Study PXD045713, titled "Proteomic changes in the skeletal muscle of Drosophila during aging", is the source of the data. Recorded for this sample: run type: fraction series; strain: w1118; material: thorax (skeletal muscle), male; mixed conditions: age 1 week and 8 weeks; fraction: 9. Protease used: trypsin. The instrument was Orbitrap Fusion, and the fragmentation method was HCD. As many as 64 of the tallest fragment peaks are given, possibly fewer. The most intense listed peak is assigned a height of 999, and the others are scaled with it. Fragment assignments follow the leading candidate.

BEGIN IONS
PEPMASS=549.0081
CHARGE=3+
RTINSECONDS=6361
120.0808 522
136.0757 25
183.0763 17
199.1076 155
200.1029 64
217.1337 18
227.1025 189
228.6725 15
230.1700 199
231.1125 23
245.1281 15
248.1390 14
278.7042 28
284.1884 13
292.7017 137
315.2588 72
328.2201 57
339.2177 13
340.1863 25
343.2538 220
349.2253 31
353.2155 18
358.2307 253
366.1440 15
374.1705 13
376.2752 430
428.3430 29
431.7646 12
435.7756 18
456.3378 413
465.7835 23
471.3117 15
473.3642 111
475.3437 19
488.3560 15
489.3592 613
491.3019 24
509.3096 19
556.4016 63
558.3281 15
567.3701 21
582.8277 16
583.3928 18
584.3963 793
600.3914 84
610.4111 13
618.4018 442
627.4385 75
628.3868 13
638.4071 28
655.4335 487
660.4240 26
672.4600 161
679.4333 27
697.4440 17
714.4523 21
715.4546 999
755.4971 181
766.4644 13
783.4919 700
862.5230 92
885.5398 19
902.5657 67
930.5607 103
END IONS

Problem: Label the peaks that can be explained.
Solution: y1 +K[+229.1629] at 376.2752, y2 +L at 489.3592, y3 +E at 618.4018, y4 +P at 715.4546, y4++ at 358.2307, y5 +F at 862.5230, y5++ at 431.7646, b1 +[+229.1629]-L at 343.2538, b2 +L at 456.3378, b3 +Q at 584.3963, b4 +A at 655.4335, b5 +Q at 783.4919, b6 +F at 930.5607, y3-H2O at 600.3914, y4-H2O at 697.4440, y4-H2O++ at 349.2253, b3-NH3 at 567.3701, b4-NH3 at 638.4071, b5-NH3 at 766.4644, a1 at 315.2588, a2 at 428.3430, a3 at 556.4016, a4 at 627.4385, a5 at 755.4971, a6 at 902.5657, int. PE-CO at 199.1076, int. QA at 200.1029, int. FP-CO at 217.1337, int. PE at 227.1025, int. FP at 245.1281, int. PEL at 340.1863, int. FPE at 374.1705, imm F at 120.0808, whole tag at 230.1700

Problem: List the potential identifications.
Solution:
1. [+229.1629]-LLQAQFPELK[+229.1629]	0.99

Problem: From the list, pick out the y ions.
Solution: y1, y2, y3, y4 and y5.

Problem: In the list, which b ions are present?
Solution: b1, b2, b3, b4, b5 and b6.

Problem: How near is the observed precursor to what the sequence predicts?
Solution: Calculation gives m/z 549.0078, hence an error of +0.5 ppm.

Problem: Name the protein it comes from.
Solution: Transient receptor potential cation channel protein painless (pain, Q9W0Y6), residues 198 to 207.